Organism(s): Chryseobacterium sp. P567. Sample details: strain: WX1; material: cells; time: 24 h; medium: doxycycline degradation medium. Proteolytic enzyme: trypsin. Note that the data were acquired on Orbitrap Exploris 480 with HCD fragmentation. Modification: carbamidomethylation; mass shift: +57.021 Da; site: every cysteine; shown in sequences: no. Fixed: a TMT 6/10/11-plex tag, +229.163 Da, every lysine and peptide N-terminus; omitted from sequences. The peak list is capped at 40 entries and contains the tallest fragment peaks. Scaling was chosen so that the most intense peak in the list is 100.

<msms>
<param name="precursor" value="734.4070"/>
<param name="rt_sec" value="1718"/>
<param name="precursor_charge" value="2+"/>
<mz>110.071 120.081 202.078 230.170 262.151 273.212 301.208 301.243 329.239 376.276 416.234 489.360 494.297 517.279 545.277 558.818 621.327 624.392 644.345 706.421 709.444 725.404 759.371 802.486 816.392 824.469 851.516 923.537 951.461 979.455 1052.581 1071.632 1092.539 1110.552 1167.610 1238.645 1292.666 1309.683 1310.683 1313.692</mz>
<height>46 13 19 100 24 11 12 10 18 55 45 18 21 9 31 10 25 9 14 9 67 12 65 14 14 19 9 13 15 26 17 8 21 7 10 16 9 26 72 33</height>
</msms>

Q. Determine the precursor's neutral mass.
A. (m/z − 1.00728) × 2 = 1466.799 Da.

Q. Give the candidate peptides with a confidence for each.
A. ADEVDGYLK (confidence 99%)

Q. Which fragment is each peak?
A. tag ion 230.17, y4 709.44, b5 759.37, y1 376.28, b2 416.23, b3 545.28, b7 979.46, b8 1092.54, y5 824.47, y2 489.36, y7 1052.58, a7 951.46, b4 644.35, b6 816.39, y6 923.54, prec-H2O^2+ 725.40, b1 301.21, a1 273.21, y8 1167.61, a3 517.28

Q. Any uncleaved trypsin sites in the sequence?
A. No site was missed.

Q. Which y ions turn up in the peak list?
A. y1, y2, y4, y5, y6, y7 and y8.